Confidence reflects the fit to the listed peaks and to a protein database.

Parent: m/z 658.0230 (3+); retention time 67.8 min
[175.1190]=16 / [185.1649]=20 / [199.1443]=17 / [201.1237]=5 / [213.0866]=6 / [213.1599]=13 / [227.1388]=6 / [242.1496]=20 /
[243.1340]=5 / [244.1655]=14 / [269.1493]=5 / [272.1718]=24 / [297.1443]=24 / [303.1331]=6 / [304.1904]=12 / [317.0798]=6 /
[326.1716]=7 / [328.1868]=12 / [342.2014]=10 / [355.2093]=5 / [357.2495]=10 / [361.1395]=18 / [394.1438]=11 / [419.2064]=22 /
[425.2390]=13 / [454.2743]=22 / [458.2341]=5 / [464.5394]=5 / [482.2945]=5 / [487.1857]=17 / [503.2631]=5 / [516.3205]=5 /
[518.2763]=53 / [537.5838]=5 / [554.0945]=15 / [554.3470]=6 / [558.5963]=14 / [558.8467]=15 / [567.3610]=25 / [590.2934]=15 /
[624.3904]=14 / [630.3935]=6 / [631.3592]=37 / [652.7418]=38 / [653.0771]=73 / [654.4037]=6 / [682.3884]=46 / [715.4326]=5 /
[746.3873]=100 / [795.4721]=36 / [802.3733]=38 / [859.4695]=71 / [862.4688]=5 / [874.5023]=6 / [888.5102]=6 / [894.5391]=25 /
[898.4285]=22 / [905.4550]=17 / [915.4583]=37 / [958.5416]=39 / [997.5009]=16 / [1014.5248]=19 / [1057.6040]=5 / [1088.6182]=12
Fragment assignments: 175.1190 = y1 +R | 272.1718 = y2 +P | 419.2064 = y3 +M(ox) | 518.2763 = y4 +V | 631.3592 = y5 +I | 746.3873 = y6 +D | 859.4695 = y7 +L | 958.5416 = y8 +V | 1057.6040 = y9 +V | 242.1496 = b2 +LQ | 503.2631 = b4 +NF | 590.2934 = b5 +S | 802.3733 = b7 +PD | 915.4583 = b8 +L | 1014.5248 = b9 +V | 355.2093 = y3-CH4SO | 454.2743 = y4-CH4SO | 567.3610 = y5-CH4SO | 682.3884 = y6-CH4SO | 795.4721 = y7-CH4SO | 894.5391 = y8-CH4SO | 898.4285 = b8-NH3 | 997.5009 = b9-NH3 | 185.1649 = internal LV-CO | 199.1443 = internal VV | 213.0866 = internal PD | 213.1599 = internal LV | 326.1716 = internal PDL | 328.1868 = internal DLV | 342.2014 = internal LDI | 425.2390 = internal PDLV
First choice: LQNFSPDLVVLDIVM(ox)PR
Probability correct: 99%
Other contenders: none
PTMs: oxidation on M15; Chemical formula: C89H146N22O26S; Matched intensity: 66%

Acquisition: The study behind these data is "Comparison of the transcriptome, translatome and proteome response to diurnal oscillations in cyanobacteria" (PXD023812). Source species: Synechocystis sp. PCC 6803 substr. GT-I. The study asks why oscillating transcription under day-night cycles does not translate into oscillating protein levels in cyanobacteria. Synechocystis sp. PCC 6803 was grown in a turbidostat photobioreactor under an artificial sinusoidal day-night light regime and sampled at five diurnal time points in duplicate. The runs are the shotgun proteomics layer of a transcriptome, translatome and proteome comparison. Proteolytic enzyme: trypsin. Instrument: Q Exactive HF; fragmentation: HCD.